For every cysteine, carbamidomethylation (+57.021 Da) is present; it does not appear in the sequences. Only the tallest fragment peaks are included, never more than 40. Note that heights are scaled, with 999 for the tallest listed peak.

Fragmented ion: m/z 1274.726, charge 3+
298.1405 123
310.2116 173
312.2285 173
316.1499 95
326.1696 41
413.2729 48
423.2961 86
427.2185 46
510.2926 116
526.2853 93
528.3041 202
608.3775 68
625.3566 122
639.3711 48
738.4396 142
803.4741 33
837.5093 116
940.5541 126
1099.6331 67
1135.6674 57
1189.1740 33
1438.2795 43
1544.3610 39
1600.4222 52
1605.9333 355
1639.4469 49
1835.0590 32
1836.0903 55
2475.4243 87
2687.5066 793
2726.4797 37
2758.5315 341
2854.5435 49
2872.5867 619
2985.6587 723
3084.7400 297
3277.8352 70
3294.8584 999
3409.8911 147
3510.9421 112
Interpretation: IVVTDPIVLNAPDVGEIEITKPINLIDKTHKDLAK
Confidence: 0.90
Modifications: none
Chemical formula: C173H293N43O53
Calculated mass: 3821.1554 Da
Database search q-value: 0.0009
Protein match: Uncharacterized protein (NVIE_001500, A0A060HFG1)
Location: 162-196
Species: Nitrososphaera viennensis
Neutral mass: 3821.156 Da
Interpreted peaks: y30 (3294.8584); y24 (2687.5066); y27 (2985.6587); y26 (2872.5867); y14 (1605.9333); y25 (2758.5315); y28 (3084.7400); b5 (528.3041); internal-PIV (310.2116); b3 (312.2285); y31 (3409.8911); b7 (738.4396); y8 (940.5541); internal-VTD-H2O (298.1405); b6 (625.3566); b5-H2O (510.2926); b8 (837.5093); y32 (3510.9421); internal-VTD (316.1499); y22 (2475.4243); internal-PIVL (423.2961); y30-NH3 (3277.8352); internal-PIVLNA (608.3775); b11 (1135.6674); y30-NH3++ (1639.4469); y26-H2O (2854.5435); b4 (413.2729); internal-TDPI (427.2185); internal-DPI (326.1696); y14++ (803.4741); y16 (1835.0590)

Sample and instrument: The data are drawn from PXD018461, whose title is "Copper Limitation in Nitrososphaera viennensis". Sampled organism(s): Nitrososphaera viennensis EN76. Experimental condition: strain: EN76; material: cells; treatment: copper limitation (TETA chelator); time: 13 days; extract: TRIzol protein extract. The protease used was trypsin. The spectra were recorded on Q Exactive Plus. Peaks come from MaxQuant's processed lists, in which most multiply charged fragments are given as 1+.